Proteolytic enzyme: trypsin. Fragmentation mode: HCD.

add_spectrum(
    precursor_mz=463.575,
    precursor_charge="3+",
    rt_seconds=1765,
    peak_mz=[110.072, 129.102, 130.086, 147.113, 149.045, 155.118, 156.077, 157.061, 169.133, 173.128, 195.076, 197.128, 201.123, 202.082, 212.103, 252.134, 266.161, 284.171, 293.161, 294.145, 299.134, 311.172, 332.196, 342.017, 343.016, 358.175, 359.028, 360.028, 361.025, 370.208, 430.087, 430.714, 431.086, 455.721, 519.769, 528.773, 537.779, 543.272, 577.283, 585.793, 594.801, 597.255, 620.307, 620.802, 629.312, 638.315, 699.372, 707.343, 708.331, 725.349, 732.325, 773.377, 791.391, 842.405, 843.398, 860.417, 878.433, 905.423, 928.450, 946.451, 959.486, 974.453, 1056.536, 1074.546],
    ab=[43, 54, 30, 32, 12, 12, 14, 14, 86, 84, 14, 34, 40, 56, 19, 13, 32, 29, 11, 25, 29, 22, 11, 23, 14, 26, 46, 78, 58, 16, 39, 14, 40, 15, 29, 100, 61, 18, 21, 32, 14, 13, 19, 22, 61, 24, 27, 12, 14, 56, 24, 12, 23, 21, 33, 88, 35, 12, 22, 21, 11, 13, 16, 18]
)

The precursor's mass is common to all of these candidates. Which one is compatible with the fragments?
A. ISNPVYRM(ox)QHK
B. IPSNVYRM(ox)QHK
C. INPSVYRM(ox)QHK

A, that is, ISNPVYRM(ox)QHK. The b and y ion matches total 8 for A, 4 for B and 4 for C.

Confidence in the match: high, 99%
Peak labels: 147.113 (y(1)), 284.171 (y(2)), 878.433 (y(6)), 1074.546 (y(8)), 537.779 (y(8)(2+)), 594.801 (y(9)(2+)), 638.315 (y(10)(2+)), 201.123 (b(2)), 129.102 (y(1)-18), 130.086 (y(1)-17), 266.161 (y(2)-18), 629.312 (y(10)-18(2+)), 173.128 (a(2)), 299.134 (int(SNP)), 311.172 (int(NPV)), 110.072 (imm. H)